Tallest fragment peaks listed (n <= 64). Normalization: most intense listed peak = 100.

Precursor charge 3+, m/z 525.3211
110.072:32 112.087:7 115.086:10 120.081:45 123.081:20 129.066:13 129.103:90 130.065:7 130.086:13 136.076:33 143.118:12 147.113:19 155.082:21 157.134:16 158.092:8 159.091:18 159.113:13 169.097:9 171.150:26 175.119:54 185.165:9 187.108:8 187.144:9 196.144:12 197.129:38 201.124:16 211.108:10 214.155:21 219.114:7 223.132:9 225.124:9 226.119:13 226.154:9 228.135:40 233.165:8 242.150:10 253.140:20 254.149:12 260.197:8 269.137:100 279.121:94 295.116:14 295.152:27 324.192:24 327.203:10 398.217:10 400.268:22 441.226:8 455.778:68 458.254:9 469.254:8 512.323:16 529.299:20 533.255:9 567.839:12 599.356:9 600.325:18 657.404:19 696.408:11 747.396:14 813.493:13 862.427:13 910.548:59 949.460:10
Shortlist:
1. (-17.03)-QIVVQLPGVKEPKR [almost certain, 99%]
Chemical formula: C72H124N20O19
Precursor mass error: +4.0 ppm
Explained intensity: 27%
Cleavages seen: 8 of 13
Organism: Nitrospira moscoviensis
Matched peaks:
175.119  y1
400.268  y3
657.404  y5
813.493  y7
910.548  y8
455.778  y8 2+
512.323  y9 2+
225.124  b2
324.192  b3
158.092  y1-NH3
567.839  y10-NH3 2+
197.129  a2
254.149  internal PGV
327.203  internal VVQ
112.087  imm R-NH3

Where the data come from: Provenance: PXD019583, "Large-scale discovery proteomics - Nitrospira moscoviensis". Taxonomy: Nitrospira moscoviensis. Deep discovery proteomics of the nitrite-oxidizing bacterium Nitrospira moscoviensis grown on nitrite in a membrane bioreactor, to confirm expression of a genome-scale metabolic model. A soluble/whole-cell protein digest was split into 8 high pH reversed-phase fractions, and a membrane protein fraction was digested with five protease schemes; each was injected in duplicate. Sample details: strain: M-1; genome: NZ_CP011801.1; material: cells; medium: NOB mineral salts medium with nitrite; setting: membrane bioreactor, steady state; extract: membrane protein fraction (DDM solubilised). Peptides were generated by digestion with trypsin. Acquisition was done on Q Exactive.